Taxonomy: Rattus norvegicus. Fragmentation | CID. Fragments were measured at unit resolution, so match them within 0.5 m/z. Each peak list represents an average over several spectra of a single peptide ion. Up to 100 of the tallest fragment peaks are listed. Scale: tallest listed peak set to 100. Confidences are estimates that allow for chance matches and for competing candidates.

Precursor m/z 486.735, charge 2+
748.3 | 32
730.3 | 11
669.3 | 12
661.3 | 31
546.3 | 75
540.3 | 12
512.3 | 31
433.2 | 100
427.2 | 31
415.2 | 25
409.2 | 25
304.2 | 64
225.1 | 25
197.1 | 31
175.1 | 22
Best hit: Q(-17.03)LSDIEER, 0.99
Formula: C40H65N11O17
Matched intensity: 94%
Backbone bonds with an ion: 6 of 7
Residues the ladder does not order: Q1-L2
Matched peaks: 175.1 (y1+) | 197.1 (a2+) | 225.1 (b2+) | 304.2 (y2+) | 409.2 (b4-H2O+) | 415.2 (y3-H2O+) | 427.2 (b4+) | 433.2 (y3+) | 540.3 (b5+) | 546.3 (y4+) | 661.3 (y5+) | 669.3 (b6+) | 730.3 (y6-H2O+) | 748.3 (y6+)